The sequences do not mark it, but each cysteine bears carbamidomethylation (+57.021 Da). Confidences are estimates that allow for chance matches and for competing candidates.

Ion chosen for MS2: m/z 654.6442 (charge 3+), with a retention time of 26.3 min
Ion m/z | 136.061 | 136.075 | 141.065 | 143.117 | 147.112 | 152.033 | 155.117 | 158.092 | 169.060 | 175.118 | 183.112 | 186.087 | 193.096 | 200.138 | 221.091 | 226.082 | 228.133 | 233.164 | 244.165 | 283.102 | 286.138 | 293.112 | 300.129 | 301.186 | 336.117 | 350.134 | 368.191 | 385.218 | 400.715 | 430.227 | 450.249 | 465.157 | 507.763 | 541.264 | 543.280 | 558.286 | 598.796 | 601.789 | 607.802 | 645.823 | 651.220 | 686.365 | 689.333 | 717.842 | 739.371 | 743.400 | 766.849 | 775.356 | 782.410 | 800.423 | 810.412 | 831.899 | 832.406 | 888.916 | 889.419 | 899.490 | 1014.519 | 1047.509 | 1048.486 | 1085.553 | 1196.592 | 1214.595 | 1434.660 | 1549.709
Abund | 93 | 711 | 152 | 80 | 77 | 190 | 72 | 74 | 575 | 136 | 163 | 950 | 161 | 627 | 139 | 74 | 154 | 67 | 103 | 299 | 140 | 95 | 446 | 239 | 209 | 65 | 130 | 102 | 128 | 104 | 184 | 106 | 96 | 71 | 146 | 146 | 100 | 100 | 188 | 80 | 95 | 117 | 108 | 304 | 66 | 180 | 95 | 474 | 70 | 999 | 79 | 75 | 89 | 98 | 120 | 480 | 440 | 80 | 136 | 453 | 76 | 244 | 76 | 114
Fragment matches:
y8: 800.423
b2: 186.087
Y immonium: 136.075
internal NI-CO: 200.138
b2-NH3: 169.060
y9: 899.490
y15 2+: 775.356
y11: 1085.553
b3: 300.129
y10: 1014.519
y14 2+: 717.842
b3-NH3: 283.102
y12: 1214.595
y3: 301.186
internal DGY: 336.117
y12 2+: 607.802
y9 2+: 450.249
y7: 743.400
internal GY-CO: 193.096
internal NI: 228.133
y11 2+: 543.280
y5: 558.286
internal IDG: 286.138
internal GY: 221.091
y8 2+: 400.715
y17 2+ M+1: 889.419
y15: 1549.709
y13 2+: 689.333
internal DGYE: 465.157
y4: 430.227
y2: 244.165
y12-H2O 2+: 598.796
y17 2+: 888.916
y10 2+: 507.763
b15 2+: 766.849
internal YE: 293.112
y16 2+ M+1: 832.406
y1: 147.112
y12-H2O: 1196.592
y16 2+: 831.899
a2: 158.092
y5-NH3: 541.264
y8-H2O: 782.410
internal GYE: 350.134
Proposed peptide: GQNIDGYEADVGGKQEGPK (prob. 99%)
Precursor error: -1.0 ppm
Explained intensity: 84%
Bond coverage: 16 of 18
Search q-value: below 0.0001
Protein: Uncharacterized protein (PHATRDRAFT_44725, B7FVF0)
Residues: 123-141
Taxon: Phaeodactylum tricornutum
Measured neutral mass: 1960.911 Da
Order taken from the database: G1-Q2, G13-K14

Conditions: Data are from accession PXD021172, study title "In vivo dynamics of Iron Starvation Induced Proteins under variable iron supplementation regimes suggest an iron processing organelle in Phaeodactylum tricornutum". Source species: Phaeodactylum tricornutum. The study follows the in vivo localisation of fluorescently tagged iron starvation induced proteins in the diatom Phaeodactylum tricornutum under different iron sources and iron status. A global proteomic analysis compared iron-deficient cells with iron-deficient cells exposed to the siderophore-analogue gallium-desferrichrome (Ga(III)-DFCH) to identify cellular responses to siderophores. Sample conditions: material: cells. The protease here was trypsin. The mass spectrometer used for acquisition was Q Exactive Plus.